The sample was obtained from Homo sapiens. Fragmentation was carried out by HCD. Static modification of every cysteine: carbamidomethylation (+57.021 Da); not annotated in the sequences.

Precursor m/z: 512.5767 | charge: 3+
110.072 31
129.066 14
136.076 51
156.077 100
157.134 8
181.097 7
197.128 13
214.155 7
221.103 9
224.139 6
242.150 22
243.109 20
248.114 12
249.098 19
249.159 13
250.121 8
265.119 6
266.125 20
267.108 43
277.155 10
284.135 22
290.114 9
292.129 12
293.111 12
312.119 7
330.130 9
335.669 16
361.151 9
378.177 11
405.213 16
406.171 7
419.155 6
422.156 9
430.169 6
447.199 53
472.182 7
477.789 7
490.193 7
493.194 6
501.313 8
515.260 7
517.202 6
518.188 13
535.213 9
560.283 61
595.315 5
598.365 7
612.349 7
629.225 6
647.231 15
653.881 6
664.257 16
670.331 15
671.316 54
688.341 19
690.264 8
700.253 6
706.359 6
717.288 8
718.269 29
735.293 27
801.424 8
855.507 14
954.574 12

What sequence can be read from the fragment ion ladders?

Precursor (3+) at m/z 512.5767: neutral mass 1534.708 Da.

The y-ion series, read from the C-terminus, with a start of 19.018 (water plus a proton):
y1 156.077: +137.059 = H
y2 284.135: +128.058 = Q
y3 447.199: +163.064 = Y
y4 560.283: +113.084 = L/I
y5 688.341: +128.058 = Q
y6 801.424: +113.083 = L/I
The gap from the last y ion to the whole peptide (MH+) is 734.29, which corresponds to an unresolved gap

b series, reading in from the N-terminus, initial value a proton (1.007):
b(n) 129.066: +128.059 = a gap, perhaps Q, or A + G
b(n) 243.109: +114.043 = N
b(n) 406.171: +163.062 = Y
b(n) 535.213: +129.042 = E
b(n) 664.257: +129.044 = E
b(n) 735.293: +71.036 = A

Result: [gap 128.059]NYEEALQLYQH, incomplete where a mass is shown. Mass does not tell L from I, so L stands for either.

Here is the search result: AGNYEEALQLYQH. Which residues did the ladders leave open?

Gap 128.059 -> AG (128.059)
Calculated mass 1534.705 Da; observed 1534.708 Da.

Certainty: 0.99
Assignments: y1 = 156.077; y4 = 560.283; y5-NH3 = 671.316; y3 = 447.199; imm(Y) = 136.076; y2-NH3 = 267.108; imm(H) = 110.072; b7-NH3 = 718.269; b7 = 735.293; int. LQ = 242.150; y2 = 284.135; b3 = 243.109; y2-H2O = 266.125; y5 = 688.341; b6 = 664.257; int. QLY = 405.213; b6-NH3 = 647.231; b2 = 129.066; int. LY-CO = 249.159; b5-NH3 = 518.188; int. YE = 293.111; int. YQ = 292.129; a4 = 378.177; int. LY = 277.155; b5 = 535.213; int. YEE = 422.156; int. EEA = 330.130; y6 = 801.424; b7-H2O = 717.288; b4 = 406.171; int. EEA-H2O = 312.119; int. LQ-CO = 214.155; y3-NH3 = 430.169; int. YE-CO = 265.119; b5-H2O = 517.202; int. YEEA = 493.194